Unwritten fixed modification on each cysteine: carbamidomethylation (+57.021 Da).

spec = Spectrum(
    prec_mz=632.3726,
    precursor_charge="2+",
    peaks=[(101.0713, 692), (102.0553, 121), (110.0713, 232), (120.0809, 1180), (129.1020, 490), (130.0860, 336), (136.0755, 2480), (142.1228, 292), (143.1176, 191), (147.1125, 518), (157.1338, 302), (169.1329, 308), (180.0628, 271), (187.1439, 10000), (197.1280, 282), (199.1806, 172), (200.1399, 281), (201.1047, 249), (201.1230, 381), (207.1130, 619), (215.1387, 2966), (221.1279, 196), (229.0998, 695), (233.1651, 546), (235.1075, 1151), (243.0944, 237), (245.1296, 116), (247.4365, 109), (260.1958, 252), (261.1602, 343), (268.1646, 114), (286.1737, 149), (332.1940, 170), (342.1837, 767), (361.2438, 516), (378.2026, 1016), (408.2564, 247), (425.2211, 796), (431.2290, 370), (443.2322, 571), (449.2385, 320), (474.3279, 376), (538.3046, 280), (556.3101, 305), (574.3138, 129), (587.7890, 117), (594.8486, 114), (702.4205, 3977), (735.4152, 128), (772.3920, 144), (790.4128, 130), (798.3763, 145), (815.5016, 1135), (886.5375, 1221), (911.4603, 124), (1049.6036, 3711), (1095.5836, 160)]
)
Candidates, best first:
#1 TIYALPMLTIK (prob. 0.99)
Molecular formula: C60H102N12O15S; Mass error: -0.1 ppm; Share of listed intensity explained: 80%; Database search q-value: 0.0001; Taxon: Danio rerio; Precursor neutral mass: 1262.731 Da
Annotation: y1-H2O (129.1020), y1-NH3 (130.0860), imm. Y (136.0755), y1 (147.1125), a2 (187.1439), b2-H2O (197.1280), internal PM-CO (201.1047), internal YA-CO (207.1130), b2 (215.1387), internal PM (229.0998), internal YA (235.1075), internal ML (245.1296), y2 (260.1958), internal LPM (342.1837), y3 (361.2438), b3 (378.2026), y7++ (408.2564), b4-H2O (431.2290), internal PMLT (443.2322), b4 (449.2385), y4 (474.3279), y6 (702.4205), b7 (790.4128), y7 (815.5016), y8 (886.5375), y9 (1049.6036)

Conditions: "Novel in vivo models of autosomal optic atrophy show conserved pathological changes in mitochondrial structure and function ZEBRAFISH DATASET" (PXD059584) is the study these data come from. The sample analysed here came from Danio rerio. The sample: material: larval heads. Enzymatic digestion was performed using trypsin. Instrument = Q Exactive. Charge deconvolution was applied to those fragments whose charge was readable.